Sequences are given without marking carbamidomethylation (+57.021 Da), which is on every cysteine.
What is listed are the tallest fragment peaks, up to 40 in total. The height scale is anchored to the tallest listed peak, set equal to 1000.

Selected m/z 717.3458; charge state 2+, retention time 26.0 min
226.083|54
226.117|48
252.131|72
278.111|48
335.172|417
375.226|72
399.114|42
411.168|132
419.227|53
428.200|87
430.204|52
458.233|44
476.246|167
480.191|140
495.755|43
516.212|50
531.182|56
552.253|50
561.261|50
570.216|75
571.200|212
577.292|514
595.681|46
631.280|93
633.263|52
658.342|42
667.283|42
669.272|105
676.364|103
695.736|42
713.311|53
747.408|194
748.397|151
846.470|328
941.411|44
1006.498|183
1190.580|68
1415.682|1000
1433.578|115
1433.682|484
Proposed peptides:
1) QPAMCVAVTGTNGK [99%]
Chemical formula: C58H100N18O20S2
Monoisotopic mass: 1432.6803 Da
Precursor error: -2.2 ppm
Matched intensity: 51%
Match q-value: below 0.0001
Protein: UDP-N-acetylmuramoyl-L-alanyl-D-glutamate--2,6-diaminopimelate ligase (murE, Q9A595)
Residues: 95-108
Taxon: Caulobacter vibrioides
Precursor neutral mass: 1432.677 Da
Stretches of unproven order: Q1-P2, A3-M4, T11-K14
Assigned peaks: b_2 = 226.117; b_4-NH3 = 411.168; y_4 = 419.227; b_4 = 428.200; y_5-H2O = 458.233; y_5 = 476.246; b_5-H2O = 570.216; b_5-NH3 = 571.200; y_6 = 577.292; y_7-H2O = 658.342; b_6-H2O = 669.272; y_7 = 676.364; y_8 = 747.408; y_9 = 846.470; b_9-NH3 = 941.411; y_10 = 1006.498; y_12-H2O = 1190.580; p = 1433.682

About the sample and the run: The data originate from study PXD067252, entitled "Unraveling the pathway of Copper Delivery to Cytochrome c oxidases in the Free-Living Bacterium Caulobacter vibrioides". Sampled organism(s): Caulobacter vibrioides NA1000. Conditions of this sample: strain: NA1000; material: whole cells. Digestion: trypsin. Mass spectrometer: timsTOF Pro.